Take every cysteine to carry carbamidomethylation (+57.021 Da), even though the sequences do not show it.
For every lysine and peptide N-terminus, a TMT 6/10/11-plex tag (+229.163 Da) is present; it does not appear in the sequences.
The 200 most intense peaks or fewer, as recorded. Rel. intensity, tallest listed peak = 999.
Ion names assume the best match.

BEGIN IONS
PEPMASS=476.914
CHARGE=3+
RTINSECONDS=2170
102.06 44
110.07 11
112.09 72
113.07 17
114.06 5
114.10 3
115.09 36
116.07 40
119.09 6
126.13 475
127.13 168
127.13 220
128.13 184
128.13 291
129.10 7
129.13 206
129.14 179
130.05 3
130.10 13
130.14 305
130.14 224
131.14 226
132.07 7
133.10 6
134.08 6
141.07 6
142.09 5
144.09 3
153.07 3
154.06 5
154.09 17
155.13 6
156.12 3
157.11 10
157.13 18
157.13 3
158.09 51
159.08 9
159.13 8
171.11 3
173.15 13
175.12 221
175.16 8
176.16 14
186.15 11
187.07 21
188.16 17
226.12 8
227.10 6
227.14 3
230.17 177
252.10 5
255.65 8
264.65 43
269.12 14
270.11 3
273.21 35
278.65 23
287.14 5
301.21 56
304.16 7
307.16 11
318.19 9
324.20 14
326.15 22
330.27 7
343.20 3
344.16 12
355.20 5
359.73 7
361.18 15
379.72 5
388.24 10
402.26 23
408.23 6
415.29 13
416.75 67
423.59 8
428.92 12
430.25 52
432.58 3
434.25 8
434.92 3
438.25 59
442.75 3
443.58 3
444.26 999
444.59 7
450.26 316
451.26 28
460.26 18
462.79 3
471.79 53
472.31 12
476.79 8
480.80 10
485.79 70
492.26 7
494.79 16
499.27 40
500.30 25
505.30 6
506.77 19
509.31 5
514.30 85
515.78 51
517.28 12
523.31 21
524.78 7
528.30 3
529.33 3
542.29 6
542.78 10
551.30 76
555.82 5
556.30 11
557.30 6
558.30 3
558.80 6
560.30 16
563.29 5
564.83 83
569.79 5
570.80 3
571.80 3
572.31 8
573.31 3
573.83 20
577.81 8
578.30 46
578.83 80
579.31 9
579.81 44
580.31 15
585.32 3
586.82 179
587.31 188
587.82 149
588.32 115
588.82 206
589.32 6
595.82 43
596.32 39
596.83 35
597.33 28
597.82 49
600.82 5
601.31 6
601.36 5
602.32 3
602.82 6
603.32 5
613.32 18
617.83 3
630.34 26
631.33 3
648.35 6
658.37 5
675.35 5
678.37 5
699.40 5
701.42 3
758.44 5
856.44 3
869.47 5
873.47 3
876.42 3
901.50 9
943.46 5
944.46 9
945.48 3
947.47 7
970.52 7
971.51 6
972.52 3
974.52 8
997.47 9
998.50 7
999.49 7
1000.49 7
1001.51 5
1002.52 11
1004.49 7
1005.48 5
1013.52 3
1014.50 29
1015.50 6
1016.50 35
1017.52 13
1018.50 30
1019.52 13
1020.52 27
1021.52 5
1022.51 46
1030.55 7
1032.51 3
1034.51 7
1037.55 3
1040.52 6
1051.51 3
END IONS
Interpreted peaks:
102.06,Imm-E
112.09,Imm-R-NH3
126.13,reporter
127.13,reporter
127.13,reporter
128.13,reporter
128.13,reporter
129.13,reporter
129.14,reporter
130.14,reporter
130.14,reporter
131.14,reporter
157.11,y1-H2O
158.09,y1-NH3
159.08,int. GE-CO
175.12,y1
187.07,int. GE
230.17,intact tag
273.21,a1
287.14,y2-NH3
301.21,b1
304.16,y2
344.16,y3-NH3
359.73,y4++
361.18,y3
379.72,y5-NH3++
388.24,y5++
402.26,a2
408.23,y6-NH3++
415.29,int. GK
416.75,y6++
430.25,b2
444.26,prec-H3PO4+++
444.59,prec-H3PO4+++ 13C
472.31,int. GGK
485.79,b6-H3PO4++
499.27,b3-H3PO4
514.30,b7-H3PO4++
515.78,y8-H3PO4++
529.33,int. GGKG
556.30,b4-H3PO4
557.30,b4-H3PO4 13C
558.30,b4-H3PO4 13C2
563.29,b7++
578.83,b8-H3PO4++
601.36,int. GKGE
613.32,b5-H3PO4
701.42,y4-NH3
758.44,y5-NH3
901.50,y7-H3PO4
1030.55,y8-H3PO4
Putative peptide: AES[Phospho]GGKGER
ID confidence: firm
PTMs: phosphorylation on S3
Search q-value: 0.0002
Organism: Mus musculus
Measured neutral mass: 1427.720 Da

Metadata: The sample is from Mus musculus. Recorded for this sample: method: TMT labelled, phosphopeptide enrichment, LC-MS/MS. Digestion was done with trypsin. The technique used to fragment the peptides was HCD.